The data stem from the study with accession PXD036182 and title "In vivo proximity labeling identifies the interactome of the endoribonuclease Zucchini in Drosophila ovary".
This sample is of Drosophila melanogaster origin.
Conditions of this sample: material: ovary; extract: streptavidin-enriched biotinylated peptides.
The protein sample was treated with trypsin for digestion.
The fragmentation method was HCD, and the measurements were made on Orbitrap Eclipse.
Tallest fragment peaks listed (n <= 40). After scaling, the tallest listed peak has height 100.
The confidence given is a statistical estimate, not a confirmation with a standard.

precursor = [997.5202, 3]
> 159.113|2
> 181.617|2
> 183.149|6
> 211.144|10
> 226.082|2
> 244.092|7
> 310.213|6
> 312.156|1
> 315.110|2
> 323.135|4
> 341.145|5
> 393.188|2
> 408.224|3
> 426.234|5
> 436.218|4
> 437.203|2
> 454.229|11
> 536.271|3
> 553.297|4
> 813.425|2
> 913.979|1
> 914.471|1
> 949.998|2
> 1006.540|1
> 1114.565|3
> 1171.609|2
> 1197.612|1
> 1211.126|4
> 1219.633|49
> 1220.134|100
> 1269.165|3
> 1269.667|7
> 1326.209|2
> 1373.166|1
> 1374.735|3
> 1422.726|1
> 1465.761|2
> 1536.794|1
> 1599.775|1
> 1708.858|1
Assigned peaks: 1197.612 y10, 913.979 y17^2, 1114.565 y21^2, 1219.633 y23^2, 1269.165 y24^2, 244.092 b2, 341.145 b3, 454.229 b4, 553.297 b5, 1465.761 y13-17, 1536.794 y14-17, 1211.126 y23-17^2, 226.082 b2-18, 323.135 b3-18, 436.218 b4-18, 437.203 b4-17, 536.271 b5-17, 426.234 a4, 183.149 internal-PL-28, 211.144 internal-PL, 310.213 internal-PLV, 1220.134 y23^2+i, 1269.667 y24^2+i
Plausible peptides:
#1 ENPLVPLGC[Carbamidomethyl]LATTAALTAGLYNFRTGNR (confidence 90%)
Formula: C131H212N38O40S | Matched intensity: 89% | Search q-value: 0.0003 | From protein: RE16337p (Dmel\CG9921, Q9VXH4) | Species: Drosophila melanogaster | Measured neutral mass: 2989.539 Da | Order not fixed by the main ion series: E1-N2, P6-L7, G8-A11, T12-A18, G19-R28